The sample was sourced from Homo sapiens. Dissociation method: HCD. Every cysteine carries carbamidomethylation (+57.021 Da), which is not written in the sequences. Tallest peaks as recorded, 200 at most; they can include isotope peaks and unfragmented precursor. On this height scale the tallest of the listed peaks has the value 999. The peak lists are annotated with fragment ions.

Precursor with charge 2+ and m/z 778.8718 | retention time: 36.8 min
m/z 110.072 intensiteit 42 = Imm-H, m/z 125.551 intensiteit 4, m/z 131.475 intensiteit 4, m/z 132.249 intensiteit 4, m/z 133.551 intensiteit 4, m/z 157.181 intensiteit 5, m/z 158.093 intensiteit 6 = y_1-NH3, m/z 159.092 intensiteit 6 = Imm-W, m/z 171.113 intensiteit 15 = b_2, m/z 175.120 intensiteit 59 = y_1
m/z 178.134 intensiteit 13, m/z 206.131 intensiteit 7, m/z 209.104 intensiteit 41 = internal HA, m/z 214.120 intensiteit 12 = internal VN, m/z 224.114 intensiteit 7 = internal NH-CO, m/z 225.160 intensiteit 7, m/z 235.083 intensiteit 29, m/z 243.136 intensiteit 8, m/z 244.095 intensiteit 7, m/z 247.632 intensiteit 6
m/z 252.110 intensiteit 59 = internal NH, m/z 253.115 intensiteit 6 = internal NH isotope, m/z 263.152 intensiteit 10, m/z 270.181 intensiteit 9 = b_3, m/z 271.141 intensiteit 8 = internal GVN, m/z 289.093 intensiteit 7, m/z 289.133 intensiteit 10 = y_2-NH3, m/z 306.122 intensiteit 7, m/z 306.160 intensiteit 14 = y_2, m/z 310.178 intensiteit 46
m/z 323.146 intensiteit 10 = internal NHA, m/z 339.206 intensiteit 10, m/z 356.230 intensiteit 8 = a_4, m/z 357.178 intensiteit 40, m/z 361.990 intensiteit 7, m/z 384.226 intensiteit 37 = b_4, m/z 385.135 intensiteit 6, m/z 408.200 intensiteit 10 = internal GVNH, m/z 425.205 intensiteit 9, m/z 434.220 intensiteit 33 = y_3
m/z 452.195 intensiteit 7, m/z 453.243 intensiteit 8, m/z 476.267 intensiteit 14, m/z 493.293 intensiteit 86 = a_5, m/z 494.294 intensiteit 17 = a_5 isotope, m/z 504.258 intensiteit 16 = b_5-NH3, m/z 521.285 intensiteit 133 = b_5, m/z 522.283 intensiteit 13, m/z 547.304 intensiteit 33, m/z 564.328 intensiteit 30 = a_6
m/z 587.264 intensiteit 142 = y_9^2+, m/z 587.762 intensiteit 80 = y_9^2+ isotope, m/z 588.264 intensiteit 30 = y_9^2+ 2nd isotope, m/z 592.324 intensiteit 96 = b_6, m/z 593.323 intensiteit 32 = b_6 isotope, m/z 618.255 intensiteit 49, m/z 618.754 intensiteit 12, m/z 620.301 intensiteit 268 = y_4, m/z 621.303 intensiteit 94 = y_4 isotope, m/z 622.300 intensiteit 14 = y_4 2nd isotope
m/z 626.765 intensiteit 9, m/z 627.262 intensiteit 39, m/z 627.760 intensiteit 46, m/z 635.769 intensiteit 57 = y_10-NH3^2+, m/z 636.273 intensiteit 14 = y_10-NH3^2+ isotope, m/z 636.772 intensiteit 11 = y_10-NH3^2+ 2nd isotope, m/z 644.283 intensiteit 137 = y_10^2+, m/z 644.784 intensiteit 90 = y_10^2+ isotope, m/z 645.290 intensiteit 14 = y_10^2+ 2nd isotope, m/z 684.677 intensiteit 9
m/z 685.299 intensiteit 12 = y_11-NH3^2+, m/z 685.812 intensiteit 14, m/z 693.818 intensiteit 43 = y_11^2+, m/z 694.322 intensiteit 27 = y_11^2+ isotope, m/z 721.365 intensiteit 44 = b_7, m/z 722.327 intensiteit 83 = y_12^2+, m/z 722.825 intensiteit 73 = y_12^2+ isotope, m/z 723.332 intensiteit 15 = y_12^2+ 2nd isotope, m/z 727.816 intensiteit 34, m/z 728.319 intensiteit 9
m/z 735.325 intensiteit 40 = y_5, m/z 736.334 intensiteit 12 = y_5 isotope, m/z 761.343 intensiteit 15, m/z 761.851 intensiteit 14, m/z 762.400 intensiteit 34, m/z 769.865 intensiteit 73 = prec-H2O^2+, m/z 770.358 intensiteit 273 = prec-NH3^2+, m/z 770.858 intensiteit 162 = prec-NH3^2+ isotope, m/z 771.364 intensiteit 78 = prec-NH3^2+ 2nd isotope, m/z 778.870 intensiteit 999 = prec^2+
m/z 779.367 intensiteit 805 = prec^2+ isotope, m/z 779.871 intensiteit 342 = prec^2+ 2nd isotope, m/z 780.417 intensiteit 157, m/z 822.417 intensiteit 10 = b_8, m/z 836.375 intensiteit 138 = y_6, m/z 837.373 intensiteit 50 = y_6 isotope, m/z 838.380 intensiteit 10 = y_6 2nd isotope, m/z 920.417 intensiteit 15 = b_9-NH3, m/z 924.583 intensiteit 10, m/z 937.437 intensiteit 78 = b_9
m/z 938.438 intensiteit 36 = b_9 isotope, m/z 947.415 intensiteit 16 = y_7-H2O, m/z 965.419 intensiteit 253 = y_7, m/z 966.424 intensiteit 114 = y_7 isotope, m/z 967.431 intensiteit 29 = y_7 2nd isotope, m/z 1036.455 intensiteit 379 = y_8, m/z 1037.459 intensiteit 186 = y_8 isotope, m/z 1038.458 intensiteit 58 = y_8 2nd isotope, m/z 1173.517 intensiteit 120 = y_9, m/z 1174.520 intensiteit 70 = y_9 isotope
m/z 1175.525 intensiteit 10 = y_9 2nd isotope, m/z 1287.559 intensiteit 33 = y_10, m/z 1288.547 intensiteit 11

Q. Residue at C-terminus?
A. R (arginine).

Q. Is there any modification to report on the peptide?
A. No reportable modification.

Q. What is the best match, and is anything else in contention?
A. LGVNHAETDWQMR
Estimated confidence: 0.99

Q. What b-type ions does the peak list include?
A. b2, b3, b4, b5, b6, b7, b8 and b9.

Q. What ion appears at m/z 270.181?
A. m/z 270.181 corresponds to b_3, i.e. the first 3 residues (LGV), charge 1+.

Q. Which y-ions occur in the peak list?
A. y1, y2, y3, y4, y5, y6, y7, y8, y9, y10, y11 and y12.